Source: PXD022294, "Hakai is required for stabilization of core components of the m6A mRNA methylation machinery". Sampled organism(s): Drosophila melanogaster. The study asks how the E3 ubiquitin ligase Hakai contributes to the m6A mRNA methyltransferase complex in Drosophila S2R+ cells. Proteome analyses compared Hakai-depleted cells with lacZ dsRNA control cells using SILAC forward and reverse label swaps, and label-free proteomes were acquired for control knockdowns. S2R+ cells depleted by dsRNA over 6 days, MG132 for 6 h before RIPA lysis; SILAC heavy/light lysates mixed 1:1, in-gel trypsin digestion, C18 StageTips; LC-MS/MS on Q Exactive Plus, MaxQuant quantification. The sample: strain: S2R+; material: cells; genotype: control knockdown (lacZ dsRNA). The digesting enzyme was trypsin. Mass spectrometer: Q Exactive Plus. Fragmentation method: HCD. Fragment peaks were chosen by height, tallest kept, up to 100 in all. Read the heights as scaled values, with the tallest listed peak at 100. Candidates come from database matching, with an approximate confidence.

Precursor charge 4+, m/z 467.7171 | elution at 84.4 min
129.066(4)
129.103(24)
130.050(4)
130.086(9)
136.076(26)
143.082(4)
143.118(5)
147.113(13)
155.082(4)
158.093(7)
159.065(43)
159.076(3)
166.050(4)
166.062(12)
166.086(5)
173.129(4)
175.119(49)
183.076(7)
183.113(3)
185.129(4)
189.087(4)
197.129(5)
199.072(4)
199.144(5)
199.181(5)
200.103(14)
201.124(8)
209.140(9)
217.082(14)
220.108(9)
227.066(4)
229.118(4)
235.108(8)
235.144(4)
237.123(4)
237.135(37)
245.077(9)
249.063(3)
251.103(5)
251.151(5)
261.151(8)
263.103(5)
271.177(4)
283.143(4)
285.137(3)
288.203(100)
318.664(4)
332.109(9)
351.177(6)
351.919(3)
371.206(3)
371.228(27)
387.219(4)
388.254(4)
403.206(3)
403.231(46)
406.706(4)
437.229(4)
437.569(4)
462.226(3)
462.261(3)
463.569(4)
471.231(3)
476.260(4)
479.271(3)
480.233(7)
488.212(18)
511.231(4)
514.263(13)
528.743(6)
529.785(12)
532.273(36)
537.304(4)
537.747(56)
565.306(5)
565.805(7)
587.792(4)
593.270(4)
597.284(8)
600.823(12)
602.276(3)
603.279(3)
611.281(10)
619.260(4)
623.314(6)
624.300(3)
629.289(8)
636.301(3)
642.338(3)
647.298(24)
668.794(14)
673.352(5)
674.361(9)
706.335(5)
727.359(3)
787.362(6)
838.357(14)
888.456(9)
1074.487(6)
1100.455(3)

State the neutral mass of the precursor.
By the relation M = (m/z − 1.00728) × 4, M is 1866.839 Da.

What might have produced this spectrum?
VHNKYTSEDFDEDLR
Certainty: confident
Alternatives: nothing close

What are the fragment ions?
immonium Y at 136.08, y1-NH3 at 158.09, y1 at 175.12, int TS at 189.09, int SE-H2O at 199.07, int DL-CO at 201.12, a2 at 209.14, int SE at 217.08, int ED-H2O at 227.07, int DL at 229.12, int DF-CO at 235.11, b2 at 237.14, int ED at 245.08, int DF at 263.10, y2-NH3 at 271.18, y2 at 288.20, int SED at 332.11, b3 at 351.18, y3 at 403.23, b7-H2O++ at 406.71, b8-H2O++ at 471.23, b4 at 479.27, b8++ at 480.23, y4-H2O at 514.26, b9-H2O++ at 528.74, y4 at 532.27, b9++ at 537.75, b10-H2O++ at 602.28, b10++ at 611.28, y5-H2O at 629.29, b5 at 642.34, y5 at 647.30, b11++ at 668.79, b9 at 1074.49

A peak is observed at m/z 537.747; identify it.
The peak at m/z 537.747 belongs to b9++, i.e. the first 9 residues (VHNKYTSED), charge 2+.